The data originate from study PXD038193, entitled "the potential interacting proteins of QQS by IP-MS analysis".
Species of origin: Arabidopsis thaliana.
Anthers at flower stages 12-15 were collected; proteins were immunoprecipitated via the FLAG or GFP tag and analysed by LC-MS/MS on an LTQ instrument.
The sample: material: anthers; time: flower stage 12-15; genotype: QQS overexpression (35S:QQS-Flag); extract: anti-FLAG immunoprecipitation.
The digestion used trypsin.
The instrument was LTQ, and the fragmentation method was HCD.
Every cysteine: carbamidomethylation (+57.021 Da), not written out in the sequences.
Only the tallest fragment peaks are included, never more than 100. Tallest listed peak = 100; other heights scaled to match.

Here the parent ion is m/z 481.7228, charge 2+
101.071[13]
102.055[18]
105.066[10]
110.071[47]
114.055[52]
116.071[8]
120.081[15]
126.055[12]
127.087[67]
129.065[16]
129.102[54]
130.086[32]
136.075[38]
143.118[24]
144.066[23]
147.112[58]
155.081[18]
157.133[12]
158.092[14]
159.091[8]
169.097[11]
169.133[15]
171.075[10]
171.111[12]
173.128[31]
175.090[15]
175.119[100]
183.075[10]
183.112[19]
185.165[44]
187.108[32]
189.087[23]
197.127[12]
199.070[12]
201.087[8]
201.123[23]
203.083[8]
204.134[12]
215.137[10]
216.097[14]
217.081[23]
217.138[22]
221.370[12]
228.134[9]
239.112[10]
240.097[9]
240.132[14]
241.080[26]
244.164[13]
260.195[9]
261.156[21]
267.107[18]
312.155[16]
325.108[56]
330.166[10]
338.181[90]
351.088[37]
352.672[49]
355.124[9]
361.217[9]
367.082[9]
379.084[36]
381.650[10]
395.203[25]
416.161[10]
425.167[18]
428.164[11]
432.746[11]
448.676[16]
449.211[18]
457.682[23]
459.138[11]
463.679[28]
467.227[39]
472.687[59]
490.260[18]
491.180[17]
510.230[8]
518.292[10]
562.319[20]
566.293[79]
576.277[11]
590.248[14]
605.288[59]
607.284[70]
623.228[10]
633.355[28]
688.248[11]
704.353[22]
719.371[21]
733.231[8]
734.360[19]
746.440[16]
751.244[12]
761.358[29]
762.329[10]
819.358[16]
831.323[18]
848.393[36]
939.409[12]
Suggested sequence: (+42.01)-TDVDESVR
ID confidence: 90%
Molecular formula: C38H63N11O18; Share of listed intensity explained: 13%; Stretches of unproven order: S6-V7
Matched peaks: 102.055 is immonium E, 116.071 is a1, 144.066 is b1, 158.092 is y1-NH3, 175.119 is y1, 241.080 is b2-H2O, 330.166 is a3, 361.217 is y3, 490.260 is y4, 605.288 is y5, 704.353 is y6